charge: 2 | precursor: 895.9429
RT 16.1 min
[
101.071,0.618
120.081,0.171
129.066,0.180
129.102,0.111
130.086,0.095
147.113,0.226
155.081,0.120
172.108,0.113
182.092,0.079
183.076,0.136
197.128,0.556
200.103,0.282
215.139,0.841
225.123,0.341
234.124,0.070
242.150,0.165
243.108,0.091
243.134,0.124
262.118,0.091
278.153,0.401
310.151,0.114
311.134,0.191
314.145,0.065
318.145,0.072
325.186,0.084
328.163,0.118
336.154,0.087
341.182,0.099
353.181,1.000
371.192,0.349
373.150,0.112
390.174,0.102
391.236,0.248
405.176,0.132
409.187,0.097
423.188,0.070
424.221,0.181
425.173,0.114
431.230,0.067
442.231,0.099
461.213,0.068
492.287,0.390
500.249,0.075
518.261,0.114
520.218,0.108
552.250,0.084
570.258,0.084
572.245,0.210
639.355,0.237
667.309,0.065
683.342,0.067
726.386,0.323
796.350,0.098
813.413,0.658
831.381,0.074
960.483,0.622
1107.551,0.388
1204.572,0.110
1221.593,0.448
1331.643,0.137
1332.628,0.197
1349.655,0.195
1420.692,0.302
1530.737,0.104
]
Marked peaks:
| m/z | ion |
|---|---|
| 101.071 | Q immonium |
| 120.081 | F immonium |
| 129.102 | y1-18 |
| 130.086 | y1-17 |
| 147.113 | y1 |
| 172.108 | internal-QA-28 |
| 200.103 | internal-QA |
| 215.139 | a2 |
| 225.123 | b2-18 |
| 234.124 | internal-NF-28 |
| 242.150 | internal-IQ |
| 243.108 | internal-QN |
| 243.134 | b2 |
| 262.118 | internal-NF |
| 278.153 | y2 |
| 314.145 | internal-AQN |
| 318.145 | internal-SFT-18 |
| 328.163 | internal-QAQ |
| 336.154 | internal-SFT |
| 353.181 | b3-18 |
| 371.192 | b3 |
| 390.174 | internal-QNF |
| 391.236 | y3 |
| 409.187 | internal-NFF |
| 423.188 | internal-SSFT |
| 424.221 | b4-18 |
| 442.231 | b4 |
| 461.213 | internal-AQNF |
| 492.287 | y4 |
| 639.355 | y5 |
| 667.309 | b6-17 |
| 726.386 | y6 |
| 813.413 | y7 |
| 960.483 | y8 |
| 1107.551 | y9 |
| 1204.572 | y10-17 |
| 1221.593 | y10 |
| 1331.643 | y11-18 |
| 1332.628 | y11-17 |
| 1349.655 | y11 |
| 1420.692 | y12 |
| 1530.737 | y13-18 |
Best candidate: EIQAQNFFSSFTLMK [99%]
PTMs: none | Chemical formula: C82H123N19O24S | Precursor mass error: +0.2 ppm | Backbone bonds with an ion: 13 of 14 | Neutral mass: 1789.871 Da

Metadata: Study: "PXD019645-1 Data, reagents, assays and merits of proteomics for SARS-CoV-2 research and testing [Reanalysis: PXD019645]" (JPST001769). Digested with trypsin. The instrument in this experiment was Orbitrap Fusion Lumos.